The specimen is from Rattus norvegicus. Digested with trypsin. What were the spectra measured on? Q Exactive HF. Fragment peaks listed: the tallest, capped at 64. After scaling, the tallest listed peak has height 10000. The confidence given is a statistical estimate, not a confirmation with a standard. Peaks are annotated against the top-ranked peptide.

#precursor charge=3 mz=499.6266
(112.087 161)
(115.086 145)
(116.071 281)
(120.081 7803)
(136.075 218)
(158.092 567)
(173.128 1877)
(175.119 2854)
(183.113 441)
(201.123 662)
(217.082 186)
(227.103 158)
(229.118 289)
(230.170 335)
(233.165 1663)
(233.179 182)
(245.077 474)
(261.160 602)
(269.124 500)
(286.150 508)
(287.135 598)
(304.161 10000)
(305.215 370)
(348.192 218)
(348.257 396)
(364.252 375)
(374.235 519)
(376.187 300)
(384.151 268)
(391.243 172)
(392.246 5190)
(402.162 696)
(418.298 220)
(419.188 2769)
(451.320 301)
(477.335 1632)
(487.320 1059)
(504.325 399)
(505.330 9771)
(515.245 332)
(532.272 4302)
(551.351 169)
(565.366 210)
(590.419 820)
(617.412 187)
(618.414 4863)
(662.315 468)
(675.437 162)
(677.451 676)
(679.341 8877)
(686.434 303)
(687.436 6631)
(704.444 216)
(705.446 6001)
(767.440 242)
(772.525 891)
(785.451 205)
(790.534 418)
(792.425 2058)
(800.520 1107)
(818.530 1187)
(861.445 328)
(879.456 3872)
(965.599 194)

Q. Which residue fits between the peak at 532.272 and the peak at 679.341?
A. Difference 147.069, in line with phenylalanine (F) (residue mass 147.068).

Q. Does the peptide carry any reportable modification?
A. Affirmative: a TMTpro tag on the N-terminus.

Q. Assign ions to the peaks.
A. {"imm. R-17": 112.087, "imm. F": 120.081, "y1-17": 158.092, "internal LS-28": 173.128, "y1": 175.119, "internal LS-18": 183.113, "internal LS": 201.123, "internal DE-28": 217.082, "internal LD": 229.118, "internal LF-28": 233.165, "internal DE": 245.077, "internal LF": 261.160, "y2-18": 286.150, "y2-17": 287.135, "y2": 304.161, "tag ion": 305.215, "internal SLF": 348.192, "a1": 364.252, "internal FLD": 376.187, "b1": 392.246, "y3-17": 402.162, "y3": 419.188, "a2": 477.335, "b2-18": 487.320, "b2": 505.330, "y4-17": 515.245, "y4": 532.272, "a3": 590.419, "b3": 618.414, "y5-17": 662.315, "a4": 677.451, "y5": 679.341, "b4-18": 687.436, "b4": 705.446, "a5": 790.534, "y6": 792.425, "b5-18": 800.520, "b5": 818.530, "y7-18": 861.445, "y7": 879.456, "b6": 965.599}

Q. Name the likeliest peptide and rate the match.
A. (+304.21)-SLLSLFLDER, very high

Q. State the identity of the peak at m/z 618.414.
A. m/z: 618.414 | Ion: b3 | Description: the first 3 residues (SLL), charge 1+

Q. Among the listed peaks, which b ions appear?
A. b1, b2, b3, b4, b5 and b6.

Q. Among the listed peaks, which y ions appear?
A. y1, y2, y3, y4, y5, y6 and y7.